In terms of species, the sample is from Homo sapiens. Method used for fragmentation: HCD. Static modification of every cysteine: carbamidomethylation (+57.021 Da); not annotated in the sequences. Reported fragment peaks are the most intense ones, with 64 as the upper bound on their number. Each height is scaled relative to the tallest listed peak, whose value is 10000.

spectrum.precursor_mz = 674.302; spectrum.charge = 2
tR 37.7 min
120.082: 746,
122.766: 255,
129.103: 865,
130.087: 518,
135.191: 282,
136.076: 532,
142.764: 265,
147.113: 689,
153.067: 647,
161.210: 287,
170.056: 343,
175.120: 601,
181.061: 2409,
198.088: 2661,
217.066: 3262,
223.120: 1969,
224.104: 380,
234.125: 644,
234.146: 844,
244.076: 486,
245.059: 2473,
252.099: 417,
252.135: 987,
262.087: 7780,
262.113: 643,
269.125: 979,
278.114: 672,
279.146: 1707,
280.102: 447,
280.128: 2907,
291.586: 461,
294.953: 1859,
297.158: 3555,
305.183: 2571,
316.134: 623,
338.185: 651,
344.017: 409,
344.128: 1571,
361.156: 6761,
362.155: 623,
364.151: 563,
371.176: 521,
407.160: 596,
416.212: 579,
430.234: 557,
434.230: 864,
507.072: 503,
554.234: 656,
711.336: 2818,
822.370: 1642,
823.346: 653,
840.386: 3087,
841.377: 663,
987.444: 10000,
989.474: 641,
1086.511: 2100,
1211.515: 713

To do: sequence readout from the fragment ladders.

Precursor m/z 674.302 at 2+ works out to 1346.589 Da neutral mass.

The y ladder begins at 19.018 (water plus a proton) and is read from the C-terminus:
y1 147.113: +128.095 = K
y2 234.146: +87.033 = S
y3 305.183: +71.037 = A
y4 434.230: +129.047 = E
y6 711.336: +277.106 = a gap that could be N + Y
y7 840.386: +129.050 = E
y8 987.444: +147.058 = F
y9 1086.511: +99.067 = V
The whole peptide (MH+) lies 261.09 above the last y ion, matching a gap that could be C(+57.02) + T, or M(+15.99) + N

b series, read from the N-terminus, starting from a proton (1.007):
b2 262.087: +261.080 = a gap that could be C(+57.02) + T, or M(+15.99) + N
b3 361.156: +99.069 = V

Together the steps give <261.080>VFE<277.106>EASK, with each open stretch written as its mass.

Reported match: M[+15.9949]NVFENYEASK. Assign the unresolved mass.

261.080 = M[+15.9949]N (calculated 261.078)
277.106 = NY (calculated 277.106)
The peptide's calculated mass is 1346.581 Da.

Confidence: secure, 99%
Peak labels: immonium F = 120.082; y1-H2O = 129.103; y1-NH3 = 130.087; immonium Y = 136.076; y1 = 147.113; b2-CH4SO = 198.088; y2 = 234.146; b2-H2O = 244.076; b2-NH3 = 245.059; b2 = 262.087; internal NY = 278.114; b3-CH4SO = 297.158; y3 = 305.183; b3-NH3 = 344.128; b3 = 361.156; internal YEA = 364.151; internal ENY = 407.160; y4-H2O = 416.212; y4 = 434.230; y6 = 711.336; y7-H2O = 822.370; y7-NH3 = 823.346; y7 = 840.386; y8 = 987.444; y9 = 1086.511